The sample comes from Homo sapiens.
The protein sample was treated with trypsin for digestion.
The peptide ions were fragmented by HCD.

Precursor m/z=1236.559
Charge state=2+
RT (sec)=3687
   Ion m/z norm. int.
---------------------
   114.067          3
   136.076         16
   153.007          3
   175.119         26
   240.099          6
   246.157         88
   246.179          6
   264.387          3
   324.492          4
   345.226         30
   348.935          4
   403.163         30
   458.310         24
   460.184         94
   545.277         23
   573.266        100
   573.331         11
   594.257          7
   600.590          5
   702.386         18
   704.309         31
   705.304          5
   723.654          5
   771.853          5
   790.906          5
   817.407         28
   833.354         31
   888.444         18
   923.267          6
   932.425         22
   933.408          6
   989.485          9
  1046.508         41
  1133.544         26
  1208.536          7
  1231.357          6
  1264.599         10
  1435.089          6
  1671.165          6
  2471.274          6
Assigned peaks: 175.119 is y1 +R, 246.157 is y2 +A, 345.226 is y3 +V, 458.310 is y4 +L, 573.331 is y5 +D, 702.386 is y6 +E, 817.407 is y7 +D, 888.444 is y8 +A, 989.485 is y9 +T, 1046.508 is y10 +G, 1133.544 is y11 +S, 1264.599 is y12 +M, 240.099 is b2 +(-17.03)-QQ, 403.163 is b3 +Y, 460.184 is b4 +G, 573.266 is b5 +L, 704.309 is b6 +M, 833.354 is b7 +E, 932.425 is b8 +V, 1208.536 is b10 +EF, 545.277 is a5, 136.076 is immonium Y
Sequence: (-17.03)-QQYGLMEVEFMSGTADEDLVAR
Certainty: firm
PTMs: cyclisation to pyroglutamate on the N-terminus
Calculated monoisotopic mass: 2471.0985 Da
Matched intensity: 88%
Cleavages seen: 19 of 21
From protein: Receptor-type tyrosine-protein phosphatase U (PTPRU, Q92729)
Location: 1298-1319
Species: Homo sapiens
Stretches of unproven order: Q1-Q2, E9-F10